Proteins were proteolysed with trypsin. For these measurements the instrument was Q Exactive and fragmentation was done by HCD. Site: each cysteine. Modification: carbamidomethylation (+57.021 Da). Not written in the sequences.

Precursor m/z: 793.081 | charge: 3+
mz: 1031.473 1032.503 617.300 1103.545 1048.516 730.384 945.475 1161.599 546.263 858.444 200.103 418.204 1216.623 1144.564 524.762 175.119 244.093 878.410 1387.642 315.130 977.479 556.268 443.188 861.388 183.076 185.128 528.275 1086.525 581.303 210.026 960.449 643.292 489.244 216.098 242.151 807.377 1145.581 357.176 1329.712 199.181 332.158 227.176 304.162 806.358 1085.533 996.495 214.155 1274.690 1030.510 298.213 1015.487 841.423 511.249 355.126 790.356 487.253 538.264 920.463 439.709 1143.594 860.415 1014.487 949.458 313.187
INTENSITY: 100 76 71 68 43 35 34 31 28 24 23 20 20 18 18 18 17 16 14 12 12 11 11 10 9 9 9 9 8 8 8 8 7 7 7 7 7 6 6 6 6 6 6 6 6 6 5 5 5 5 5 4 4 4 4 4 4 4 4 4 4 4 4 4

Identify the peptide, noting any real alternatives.
QIGAHGGADAVALIASSQIAQNER
Confidence: confident
Alternative assignments: -

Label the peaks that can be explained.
{"175.119": "y1", "304.162": "y2", "418.204": "y3", "546.263": "y4", "617.300": "y5", "730.384": "y6", "858.444": "y7", "945.475": "y8", "1032.503": "y9", "1103.545": "y10", "1216.623": "y11", "1329.712": "y12", "242.151": "b2", "807.377": "b9", "878.410": "b10", "439.709": "b10^2", "977.479": "b11", "489.244": "b11^2", "1048.516": "b12", "524.762": "b12^2", "1161.599": "b13", "581.303": "b13^2", "1274.690": "b14", "841.423": "y7-NH3", "1014.487": "y9-H2O", "1015.487": "y9-NH3", "1085.533": "y10-H2O", "1086.525": "y10-NH3", "861.388": "b10-NH3", "960.449": "b11-NH3", "1030.510": "b12-H2O", "1143.594": "b13-H2O", "1144.564": "b13-NH3", "214.155": "a2", "185.128": "internal-AL", "199.181": "internal-LI-CO", "216.098": "internal-SQ", "227.176": "internal-LI", "244.093": "internal-NE", "298.213": "internal-ALI", "313.187": "internal-QIA", "357.176": "internal-ADAV"}
Probably mixed in: AQDQLPQYSFMMK, 2+, precursor 793.87. Ions: b2 200.103, b3 315.130, b4 443.188, b5 556.268, y5 643.292, y6 806.358, b9 1031.473, y11 1387.642